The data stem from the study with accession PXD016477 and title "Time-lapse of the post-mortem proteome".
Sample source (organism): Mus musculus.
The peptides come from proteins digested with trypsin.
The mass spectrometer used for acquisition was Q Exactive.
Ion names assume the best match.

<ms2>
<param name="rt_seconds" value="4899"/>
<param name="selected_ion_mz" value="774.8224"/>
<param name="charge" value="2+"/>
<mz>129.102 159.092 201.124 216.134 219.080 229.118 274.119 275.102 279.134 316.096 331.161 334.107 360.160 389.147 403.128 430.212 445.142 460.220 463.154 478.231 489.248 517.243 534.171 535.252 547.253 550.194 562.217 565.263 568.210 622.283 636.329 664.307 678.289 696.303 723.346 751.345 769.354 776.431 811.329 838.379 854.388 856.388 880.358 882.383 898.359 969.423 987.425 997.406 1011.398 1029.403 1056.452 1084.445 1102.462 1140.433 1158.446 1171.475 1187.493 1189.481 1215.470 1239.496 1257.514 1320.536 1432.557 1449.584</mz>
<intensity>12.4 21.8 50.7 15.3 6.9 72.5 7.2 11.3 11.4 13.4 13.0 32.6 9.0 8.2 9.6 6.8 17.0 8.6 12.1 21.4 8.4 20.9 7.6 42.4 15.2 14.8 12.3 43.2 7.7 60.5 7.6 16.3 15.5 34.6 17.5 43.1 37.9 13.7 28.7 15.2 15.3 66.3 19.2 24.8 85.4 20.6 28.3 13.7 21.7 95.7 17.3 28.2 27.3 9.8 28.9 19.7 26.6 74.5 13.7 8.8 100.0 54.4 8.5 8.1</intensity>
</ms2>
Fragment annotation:
* 1257.514 = b11
* 1189.481 = y10
* 229.118 = b2
* 856.388 = y7
* 622.283 = y5
* 1320.536 = y11
* 201.124 = a2
* 751.345 = y6-H2O
* 535.252 = y4
* 769.354 = y6
* 334.107 = int(MSD)
* 987.425 = y8
* 1084.445 = y9-H2O
* 1102.462 = y9
* 159.092 = W immonium
* 478.231 = int(FSKD)
* 517.243 = y4-H2O
* 969.423 = y8-H2O
* 1171.475 = y10-H2O
* 216.134 = int(SK)
* 838.379 = y7-H2O
* 316.096 = int(MSD-H2O)
* 331.161 = int(SKD)
* 562.217 = b5
* 463.154 = int(EMSD)
* 360.160 = b3
* 1239.496 = b11-H2O
* 1432.557 = y12-NH3
* 389.147 = y3-H2O
* 1449.584 = y12
* 274.119 = y2-H2O
* 219.080 = int(MS)
* 430.212 = int(KDW)
Candidate: VEMSDMSFSKDWS
Conf.: confident
Formula: C66H97N15O24S2 | Precursor mass error: +1.9 ppm | Explained intensity: 59% | Cleavages seen: 10 of 12 | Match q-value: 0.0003 | Source protein: Beta-2-microglobulin (B2m, P01887) | Residues: 69-81 | Species: Mus musculus | Neutral mass: 1547.630 Da | Cleavage: one end was not made by the enzyme